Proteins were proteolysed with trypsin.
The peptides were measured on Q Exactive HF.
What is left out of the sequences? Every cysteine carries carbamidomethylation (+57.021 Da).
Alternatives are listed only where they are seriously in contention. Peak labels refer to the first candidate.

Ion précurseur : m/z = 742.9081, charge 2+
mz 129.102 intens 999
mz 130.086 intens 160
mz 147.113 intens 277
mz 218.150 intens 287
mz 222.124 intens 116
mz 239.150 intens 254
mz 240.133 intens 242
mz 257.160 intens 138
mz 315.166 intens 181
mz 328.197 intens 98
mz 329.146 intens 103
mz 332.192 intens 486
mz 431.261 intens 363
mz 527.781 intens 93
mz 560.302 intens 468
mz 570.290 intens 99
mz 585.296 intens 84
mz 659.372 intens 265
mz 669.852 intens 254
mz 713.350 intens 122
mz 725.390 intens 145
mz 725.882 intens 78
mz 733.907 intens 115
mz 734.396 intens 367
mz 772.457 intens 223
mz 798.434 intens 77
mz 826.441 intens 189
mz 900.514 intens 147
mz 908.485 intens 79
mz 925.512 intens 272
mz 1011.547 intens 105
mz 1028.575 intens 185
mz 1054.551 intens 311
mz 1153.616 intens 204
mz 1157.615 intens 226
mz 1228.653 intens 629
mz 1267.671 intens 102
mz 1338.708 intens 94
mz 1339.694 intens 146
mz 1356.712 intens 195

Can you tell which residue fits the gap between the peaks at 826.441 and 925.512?
A gap of 99.071 fits valine (V), residue mass 99.068.

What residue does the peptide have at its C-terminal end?
Lysine, K.

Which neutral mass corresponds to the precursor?
The calculation (m/z − 1.00728) × 2 returns 1483.802 Da.

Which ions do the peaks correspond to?
129.10 y1-H2O
130.09 y1-NH3
147.11 y1
218.15 y2
239.15 b2-H2O
240.13 b2-NH3
257.16 b2
315.17 y3-NH3
328.20 b3
329.15 internal QAE
332.19 y3
431.26 y4
527.78 b9(2+)
560.30 y5
585.30 b5
659.37 y6
669.85 b12(2+)
713.35 b6
733.91 precursor-H2O(2+)
734.40 precursor-NH3(2+)
772.46 y7
826.44 b7
900.51 y8
908.49 b8-NH3
925.51 b8
1011.55 y9-NH3
1028.58 y9
1054.55 b9
1153.62 b10
1157.62 y10
1228.65 y11
1267.67 b11
1338.71 b12
1339.69 y12-NH3
1356.71 y12

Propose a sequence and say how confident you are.
1. KQAEQQLVEVNAK [almost certain, 99%]

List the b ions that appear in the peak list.
b2, b3, b5, b6, b7, b8, b9, b10, b11 and b12.

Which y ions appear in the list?
y1, y2, y3, y4, y5, y6, y7, y8, y9, y10, y11 and y12.